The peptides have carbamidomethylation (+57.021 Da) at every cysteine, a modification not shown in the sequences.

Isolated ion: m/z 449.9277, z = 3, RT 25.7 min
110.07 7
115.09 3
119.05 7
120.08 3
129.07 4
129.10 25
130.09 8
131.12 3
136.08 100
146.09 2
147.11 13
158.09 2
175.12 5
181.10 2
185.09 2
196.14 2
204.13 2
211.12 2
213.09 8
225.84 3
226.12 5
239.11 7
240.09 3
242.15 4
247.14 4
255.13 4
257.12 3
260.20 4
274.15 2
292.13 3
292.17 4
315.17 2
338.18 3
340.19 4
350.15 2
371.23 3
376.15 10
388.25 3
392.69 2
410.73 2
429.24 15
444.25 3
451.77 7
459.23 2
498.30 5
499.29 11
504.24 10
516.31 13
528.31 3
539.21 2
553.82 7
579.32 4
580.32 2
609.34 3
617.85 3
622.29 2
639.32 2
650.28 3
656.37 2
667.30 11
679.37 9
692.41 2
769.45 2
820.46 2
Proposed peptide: LQTHVIQVPQGK, 99%
Mods: none; Elemental formula: C60H102N18O17; Calculated mass: 1346.7670 Da; Precursor error: -4.3 ppm; Share of listed intensity explained: 28%; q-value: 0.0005; Protein's organism: Homo sapiens; Neutral mass: 1346.761 Da; Cleavage: one end was not made by the enzyme; Residues the ladder does not order: T3-V5, P9-Q10
Interpreted peaks:
110.07,imm(H)
129.10,y1-H2O
130.09,y1-NH3
147.11,y1
204.13,y2
242.15,b2
315.17,y3-NH3
338.18,internal THV
410.73,b7^2
429.24,y4
444.25,precursor-NH3^3
528.31,y5
553.82,y10^2
579.32,b5
609.34,y11-NH3^2
617.85,y11^2
656.37,y6
692.41,b6
769.45,y7
820.46,b7

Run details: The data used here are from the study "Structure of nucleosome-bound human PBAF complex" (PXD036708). The sample analysed here came from Homo sapiens. Protease used: trypsin. Instrument: Q Exactive; fragmentation: HCD.